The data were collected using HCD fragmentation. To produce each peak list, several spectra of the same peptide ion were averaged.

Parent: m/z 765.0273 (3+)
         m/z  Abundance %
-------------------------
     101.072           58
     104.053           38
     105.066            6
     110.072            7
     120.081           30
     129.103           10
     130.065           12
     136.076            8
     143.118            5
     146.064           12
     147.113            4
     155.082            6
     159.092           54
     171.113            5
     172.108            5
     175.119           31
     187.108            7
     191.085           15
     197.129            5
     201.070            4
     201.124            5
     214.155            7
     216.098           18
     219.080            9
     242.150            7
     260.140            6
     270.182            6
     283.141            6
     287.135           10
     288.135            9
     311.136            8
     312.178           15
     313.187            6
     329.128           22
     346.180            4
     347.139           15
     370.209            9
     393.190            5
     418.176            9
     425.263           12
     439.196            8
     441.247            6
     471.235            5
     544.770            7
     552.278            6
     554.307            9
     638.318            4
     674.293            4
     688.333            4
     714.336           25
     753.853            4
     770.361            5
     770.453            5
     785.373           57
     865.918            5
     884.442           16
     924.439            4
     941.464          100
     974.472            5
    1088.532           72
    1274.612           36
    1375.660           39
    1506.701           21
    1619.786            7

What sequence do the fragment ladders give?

In neutral form, the 3+ precursor at m/z 765.0273 has a mass of 2292.060 Da.

y ladder as read from the C-terminus, with water plus a proton (19.018) as the base:
y1 175.119: +156.101 = R
y2 312.178: +137.059 = H
y3 425.263: +113.085 = L/I
y4 554.307: +129.044 = E
y 714.336: +160.029 = a gap that could be C + G
y 785.373: +71.037 = A
y 884.442: +99.069 = V
y 941.464: +57.022 = G
y 1088.532: +147.068 = F
y 1274.612: +186.080 = W
y 1375.660: +101.048 = T
y 1506.701: +131.041 = M
y 1619.786: +113.085 = L/I
Between the last y ion and the whole peptide (MH+): 673.28 = unidentified residues

b ladder (N-terminus first), start = proton (1.007):
b2 219.080: +218.073 = a gap that could be A + M(+15.99), or M + S
b3 347.139: +128.059 = Q
b4 418.176: +71.037 = A
b 674.293: +256.117 = maybe Q + Q

Partial sequence: (218.073 Da)QA(256.117 Da)LMTWFGVA(160.029 Da)ELHR. Any L could be I.

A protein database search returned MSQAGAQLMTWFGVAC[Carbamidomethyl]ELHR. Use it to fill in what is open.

218.073 Da is MS, whose residues add up to 218.073.
256.117 Da is GAQ, whose residues add up to 256.117.
160.029 Da is C[Carbamidomethyl], whose residues add up to 160.031.
Peptide mass: 2292.060 Da (calculated).

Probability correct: 99%
Labelled peaks:
101.072: Imm-Q
104.053: Imm-M
110.072: Imm-H
120.081: Imm-F
143.118: int(VA-CO)
159.092: Imm-W
171.113: int(VA)
175.119: y1
191.085: a2
201.070: b2-H2O
214.155: int(QL-CO)
216.098: int(SQ)
219.080: b2
242.150: int(QL)
260.140: int(TW-CO)
287.135: int(SQA)
288.135: int(TW)
312.178: y2
313.187: int(AQL)
329.128: b3-H2O
346.180: int(LMT)
347.139: b3
370.209: int(GAQL)
393.190: y6 2+
418.176: b4
425.263: y3
471.235: y8 2+
544.770: y9 2+
554.307: y4
674.293: b7
688.333: y11 2+
714.336: y5
753.853: y12 2+
785.373: y6
865.918: y14-NH3 2+
884.442: y7
924.439: y8-NH3
941.464: y8
1088.532: y9
1274.612: y10
1375.660: y11
1506.701: y12
1619.786: y13